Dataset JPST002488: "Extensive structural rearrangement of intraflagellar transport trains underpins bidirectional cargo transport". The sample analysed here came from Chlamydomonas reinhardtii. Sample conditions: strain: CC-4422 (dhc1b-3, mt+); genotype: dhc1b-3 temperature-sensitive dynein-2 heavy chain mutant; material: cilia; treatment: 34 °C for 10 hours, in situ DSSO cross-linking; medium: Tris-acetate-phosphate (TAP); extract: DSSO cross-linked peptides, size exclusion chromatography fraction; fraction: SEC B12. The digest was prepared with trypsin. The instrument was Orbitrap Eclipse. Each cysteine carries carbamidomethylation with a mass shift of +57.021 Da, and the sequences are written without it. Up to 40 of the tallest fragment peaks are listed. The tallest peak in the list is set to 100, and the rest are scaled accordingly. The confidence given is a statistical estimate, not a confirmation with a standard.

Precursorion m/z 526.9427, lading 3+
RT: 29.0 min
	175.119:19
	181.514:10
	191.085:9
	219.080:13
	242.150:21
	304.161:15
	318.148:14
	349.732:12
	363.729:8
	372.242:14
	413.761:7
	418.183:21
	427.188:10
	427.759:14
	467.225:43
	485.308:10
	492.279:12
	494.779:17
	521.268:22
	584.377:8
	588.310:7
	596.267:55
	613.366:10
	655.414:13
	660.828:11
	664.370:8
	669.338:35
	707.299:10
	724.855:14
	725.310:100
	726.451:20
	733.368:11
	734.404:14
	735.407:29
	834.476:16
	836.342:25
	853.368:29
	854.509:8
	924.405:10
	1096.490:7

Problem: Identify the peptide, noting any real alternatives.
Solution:
- LQKLTAAQEEYER [near certain, 99%]

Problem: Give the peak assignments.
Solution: y5 725.31 | y4 596.27 | y3 467.23 | y11^2 669.34 | y6 853.37 | y6-17 836.34 | precursor-17^3 521.27 | b2 242.15 | y6-18^2 418.18 | b7 726.45 | y1 175.12 | y2 304.16 | b8^2 427.76 | y12-17^2 724.86 | b6 655.41 | b9^2 492.28 | y11-17^2 660.83 | y12^2 733.37 | y6^2 427.19 | y5-18 707.30 | y7 924.41 | b7^2 363.73 | b8 854.51 | b5 584.38 | y9 1096.49

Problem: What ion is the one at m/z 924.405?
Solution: The m/z 924.405 peak is y7, meaning the last 7 residues (AQEEYER), charge 1+.